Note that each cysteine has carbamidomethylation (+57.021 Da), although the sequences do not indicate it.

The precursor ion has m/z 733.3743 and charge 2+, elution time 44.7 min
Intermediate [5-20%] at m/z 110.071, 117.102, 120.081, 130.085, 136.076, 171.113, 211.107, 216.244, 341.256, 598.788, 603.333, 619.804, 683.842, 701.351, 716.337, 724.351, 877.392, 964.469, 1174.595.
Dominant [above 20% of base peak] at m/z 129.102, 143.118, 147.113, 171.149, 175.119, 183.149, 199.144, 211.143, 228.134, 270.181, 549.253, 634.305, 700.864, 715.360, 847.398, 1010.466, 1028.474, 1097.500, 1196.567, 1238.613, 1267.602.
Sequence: VVAVSYDEWNRK
Posterior probability: 99%
Molecular formula: C66H100N18O20 | Theoretical neutral mass: 1464.7361 Da | Precursor mass error: -1.4 ppm | Matched intensity: 65% | Bond coverage: 8 of 11 | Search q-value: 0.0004 | Species: Mus musculus | Residues whose order the peaks leave open: D7-E8, W9-R11
Annotation: 147.113 y1+, 603.333 y4+, 847.398 y6+, 1010.466 y7+, 1097.500 y8+, 549.253 y8++, 1196.567 y9+, 598.788 y9++, 1267.602 y10+, 634.305 y10++, 683.842 y11++, 199.144 b2+, 270.181 b3+, 129.102 y1-H2O+, 130.085 y1-NH3+, 171.149 a2+, 143.118 int(VA-CO), 171.113 int(VA), 136.076 immonium Y

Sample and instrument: organism=Mus musculus. Sample details: strain: C57BL/6; material: jejunum enterocytes. Protein cleavage by trypsin. The data were collected using HCD fragmentation.